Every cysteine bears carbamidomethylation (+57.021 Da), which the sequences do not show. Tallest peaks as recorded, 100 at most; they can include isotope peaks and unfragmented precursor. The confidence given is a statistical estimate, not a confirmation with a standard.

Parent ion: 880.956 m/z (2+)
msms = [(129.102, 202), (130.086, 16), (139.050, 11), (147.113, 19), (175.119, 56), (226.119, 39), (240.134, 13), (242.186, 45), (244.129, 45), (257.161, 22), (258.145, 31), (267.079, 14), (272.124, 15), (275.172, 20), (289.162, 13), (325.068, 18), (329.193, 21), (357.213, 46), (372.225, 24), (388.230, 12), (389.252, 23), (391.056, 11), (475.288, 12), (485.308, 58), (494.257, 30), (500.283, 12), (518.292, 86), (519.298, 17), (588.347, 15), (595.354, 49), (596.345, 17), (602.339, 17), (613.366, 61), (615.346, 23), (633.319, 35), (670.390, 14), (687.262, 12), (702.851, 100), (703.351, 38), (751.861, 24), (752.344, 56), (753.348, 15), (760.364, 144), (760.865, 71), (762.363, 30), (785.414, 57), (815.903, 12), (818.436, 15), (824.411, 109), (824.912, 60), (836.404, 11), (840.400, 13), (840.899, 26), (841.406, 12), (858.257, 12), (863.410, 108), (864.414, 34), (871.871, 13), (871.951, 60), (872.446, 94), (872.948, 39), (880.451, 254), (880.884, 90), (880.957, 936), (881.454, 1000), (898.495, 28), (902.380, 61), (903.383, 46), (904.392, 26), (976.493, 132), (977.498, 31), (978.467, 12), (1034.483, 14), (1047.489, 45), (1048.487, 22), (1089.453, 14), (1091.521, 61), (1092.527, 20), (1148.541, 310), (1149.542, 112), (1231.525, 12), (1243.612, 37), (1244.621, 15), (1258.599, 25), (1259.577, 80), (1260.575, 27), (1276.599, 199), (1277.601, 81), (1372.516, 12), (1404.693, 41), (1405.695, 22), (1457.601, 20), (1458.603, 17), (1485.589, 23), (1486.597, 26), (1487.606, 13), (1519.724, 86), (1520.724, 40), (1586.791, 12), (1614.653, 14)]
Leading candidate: IKDKQGDITEDETIR [99%]
Calculated monoisotopic mass: 1759.8952 Da
Intensity explained: 77%
Backbone bonds with an ion: 13 of 14
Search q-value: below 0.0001
Neutral mass: 1759.897 Da
Assignments: 175.119 (y1+), 242.186 (b2+), 244.129 (int. KD), 257.161 (int. KQ), 357.213 (b3+), 372.225 (y3-NH3+), 389.252 (y3+), 485.308 (b4+), 500.283 (y4-H2O+), 518.292 (y4+), 519.298 (y4+ M+1), 595.354 (b5-H2O+), 596.345 (b5-NH3+), 613.366 (b5+), 633.319 (y5+), 670.390 (b6+), 702.851 (y12++), 703.351 (y12++ M+1), 760.364 (y13++), 760.865 (y13++ M+1), 762.363 (y6+), 785.414 (b7+), 815.903 (y14-NH3++), 824.411 (y14++), 824.912 (y14++ M+1), 863.410 (y7+), 864.414 (y7+ M+1), 871.951 (p-H2O++), 872.446 (p-NH3++), 872.948 (p-NH3++ M+1), 880.957 (p++), 881.454 (p++ M+1), 898.495 (b8+), 976.493 (y8+), 977.498 (y8+ M+1), 1091.521 (y9+), 1092.527 (y9+ M+1), 1148.541 (y10+), 1149.542 (y10+ M+1), 1243.612 (b11+), 1244.621 (b11+ M+1), 1258.599 (y11-H2O+), 1259.577 (y11-NH3+), 1260.575 (y11-NH3+ M+1), 1276.599 (y11+), 1277.601 (y11+ M+1), 1404.693 (y12+), 1405.695 (y12+ M+1), 1519.724 (y13+), 1520.724 (y13+ M+1), 1586.791 (b14+)

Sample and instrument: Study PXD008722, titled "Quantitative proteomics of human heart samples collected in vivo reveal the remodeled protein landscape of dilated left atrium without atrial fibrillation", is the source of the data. The sample was prepared from Homo sapiens. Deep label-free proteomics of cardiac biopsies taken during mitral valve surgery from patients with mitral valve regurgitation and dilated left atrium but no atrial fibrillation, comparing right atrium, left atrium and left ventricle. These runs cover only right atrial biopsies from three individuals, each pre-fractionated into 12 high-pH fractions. enzyme=trypsin. Mass spectrometer Q Exactive, fragmentation HCD.